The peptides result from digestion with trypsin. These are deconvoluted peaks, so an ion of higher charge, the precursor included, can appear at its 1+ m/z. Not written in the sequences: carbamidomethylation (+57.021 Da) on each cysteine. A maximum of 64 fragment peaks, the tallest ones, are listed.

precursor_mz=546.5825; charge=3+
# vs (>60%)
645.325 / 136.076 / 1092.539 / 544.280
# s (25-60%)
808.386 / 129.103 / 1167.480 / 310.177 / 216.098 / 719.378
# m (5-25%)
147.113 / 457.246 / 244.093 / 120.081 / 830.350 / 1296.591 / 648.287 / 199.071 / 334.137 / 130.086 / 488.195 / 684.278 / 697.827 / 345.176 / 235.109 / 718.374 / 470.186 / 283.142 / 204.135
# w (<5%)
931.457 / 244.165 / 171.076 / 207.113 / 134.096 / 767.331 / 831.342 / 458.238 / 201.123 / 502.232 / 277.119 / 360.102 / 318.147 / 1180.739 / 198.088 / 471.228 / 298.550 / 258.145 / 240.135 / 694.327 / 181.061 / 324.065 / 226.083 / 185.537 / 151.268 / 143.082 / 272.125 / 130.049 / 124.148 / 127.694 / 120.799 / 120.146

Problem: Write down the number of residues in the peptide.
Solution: It contains 13 residues.

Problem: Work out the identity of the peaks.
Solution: immonium F (120.081), y1-H2O (129.103), y1-NH3 (130.086), immonium Y (136.076), y1 (147.113), int(SF-CO) (207.113), a2 (216.098), b2-H2O (226.083), int(SF) (235.109), b2 (244.093), y2 (310.177), int(DDE) (360.102), y3 (457.246), int(KDDE) (488.195), y4 (544.280), y5 (645.325), y10 2+ (648.287), b6-NH3 (684.278), y11 2+ (697.827), y6 (808.386), b7 (830.350), y9 (1167.480)

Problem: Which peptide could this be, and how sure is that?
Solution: NEVKDDEYTSFYK (99%)

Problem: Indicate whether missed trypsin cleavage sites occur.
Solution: missed=1; after K4.

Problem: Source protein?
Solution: Endoplasmin (LOC113506484, A0A7E5WWA9, Trichoplusia ni), residues 346 to 358.

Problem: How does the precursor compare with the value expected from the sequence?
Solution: The calculated m/z is 546.5825, so the error is 0.0 ppm.